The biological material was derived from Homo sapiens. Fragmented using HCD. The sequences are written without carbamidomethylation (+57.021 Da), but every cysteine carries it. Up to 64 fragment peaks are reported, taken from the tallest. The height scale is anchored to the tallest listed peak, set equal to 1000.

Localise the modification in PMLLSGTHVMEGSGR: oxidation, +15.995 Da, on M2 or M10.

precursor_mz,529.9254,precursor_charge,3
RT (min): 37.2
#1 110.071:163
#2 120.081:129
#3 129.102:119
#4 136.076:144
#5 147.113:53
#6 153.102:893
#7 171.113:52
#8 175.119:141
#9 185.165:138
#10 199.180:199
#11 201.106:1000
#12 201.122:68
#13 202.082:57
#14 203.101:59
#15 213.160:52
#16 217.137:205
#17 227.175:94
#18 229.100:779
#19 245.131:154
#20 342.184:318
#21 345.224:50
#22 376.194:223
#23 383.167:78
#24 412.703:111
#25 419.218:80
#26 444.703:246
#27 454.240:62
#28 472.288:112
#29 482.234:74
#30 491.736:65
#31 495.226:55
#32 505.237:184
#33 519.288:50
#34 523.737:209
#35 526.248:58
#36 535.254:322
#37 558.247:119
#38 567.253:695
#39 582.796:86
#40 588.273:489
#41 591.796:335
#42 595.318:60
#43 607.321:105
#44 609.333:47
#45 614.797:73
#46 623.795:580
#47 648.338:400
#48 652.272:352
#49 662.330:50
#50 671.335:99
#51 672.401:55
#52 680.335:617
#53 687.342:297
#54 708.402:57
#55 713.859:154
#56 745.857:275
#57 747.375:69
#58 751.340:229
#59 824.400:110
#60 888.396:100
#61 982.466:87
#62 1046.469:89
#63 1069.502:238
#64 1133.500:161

The location is M10: PMLLSGTHVM(+15.99)EGSGR. What is seen for b2 at 229.100, y11^2 at 567.253 and y13^2 at 680.335 fits M10 and does not fit M2.

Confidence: 99%
Peak labels:
m/z 175.119: y1
m/z 376.194: y4
m/z 505.237: y5
m/z 652.272: y6
m/z 751.340: y7
m/z 888.396: y8
m/z 444.703: y8^2
m/z 495.226: y9^2
m/z 1046.469: y10
m/z 523.737: y10^2
m/z 1133.500: y11
m/z 567.253: y11^2
m/z 623.795: y12^2
m/z 680.335: y13^2
m/z 745.857: y14^2
m/z 229.100: b2
m/z 342.184: b3
m/z 419.218: b8^2
m/z 588.273: y6-CH4SO
m/z 687.342: y7-CH4SO
m/z 824.400: y8-CH4SO
m/z 412.703: y8-CH4SO^2
m/z 982.466: y10-CH4SO
m/z 491.736: y10-CH4SO^2
m/z 1069.502: y11-CH4SO
m/z 535.254: y11-CH4SO^2
m/z 558.247: y11-H2O^2
m/z 591.796: y12-CH4SO^2
m/z 648.338: y13-CH4SO^2
m/z 671.335: y13-H2O^2
m/z 713.859: y14-CH4SO^2
m/z 201.106: a2
m/z 199.180: int LL-CO
m/z 201.122: int LS
m/z 202.082: int GSG
m/z 217.137: int ML-CO
m/z 227.175: int LL
m/z 245.131: int ML
m/z 383.167: int SGTH
m/z 110.071: H immonium